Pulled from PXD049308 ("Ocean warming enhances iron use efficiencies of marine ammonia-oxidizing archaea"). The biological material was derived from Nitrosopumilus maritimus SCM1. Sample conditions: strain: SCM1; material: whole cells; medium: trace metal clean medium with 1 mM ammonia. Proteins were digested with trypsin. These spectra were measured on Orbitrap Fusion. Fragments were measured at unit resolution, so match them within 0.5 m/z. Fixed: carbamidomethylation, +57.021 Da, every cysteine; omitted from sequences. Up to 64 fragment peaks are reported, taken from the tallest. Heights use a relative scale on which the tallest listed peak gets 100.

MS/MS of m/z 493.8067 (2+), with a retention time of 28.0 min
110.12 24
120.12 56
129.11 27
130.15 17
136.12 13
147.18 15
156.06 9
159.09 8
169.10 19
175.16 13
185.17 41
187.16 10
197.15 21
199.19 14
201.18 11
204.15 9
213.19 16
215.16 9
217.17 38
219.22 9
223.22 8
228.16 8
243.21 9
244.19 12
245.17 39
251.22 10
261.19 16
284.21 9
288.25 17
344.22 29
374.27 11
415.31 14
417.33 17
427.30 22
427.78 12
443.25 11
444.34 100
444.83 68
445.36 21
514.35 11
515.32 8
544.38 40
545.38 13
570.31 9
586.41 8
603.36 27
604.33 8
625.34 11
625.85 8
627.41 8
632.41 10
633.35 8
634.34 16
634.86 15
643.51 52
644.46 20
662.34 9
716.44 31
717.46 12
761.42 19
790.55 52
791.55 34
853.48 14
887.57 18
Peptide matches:
#1 VPFVVALNK	very high, 99%
Modified residues: none | Backbone bonds with an ion: 8 of 8 | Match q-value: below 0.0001 | Protein match: Probable translation initiation factor IF-2 (infB, A9A2Z7) | Protein positions: 124-132 | Taxon: Nitrosopumilus maritimus | Measured neutral mass: 985.599 Da
Assignments: 120.12 -> imm F, 129.11 -> y1-H2O, 147.18 -> y1, 169.10 -> a2, 197.15 -> b2, 223.22 -> y4++, 243.21 -> y2-H2O, 244.19 -> y2-NH3, 261.19 -> y2, 344.22 -> b3, 374.27 -> y3, 415.31 -> a4, 443.25 -> b4, 444.34 -> y8++, 445.36 -> y4, 544.38 -> y5, 545.38 -> y5 isotope, 643.51 -> y6, 644.46 -> y6 isotope, 790.55 -> y7, 791.55 -> y7 isotope, 887.57 -> y8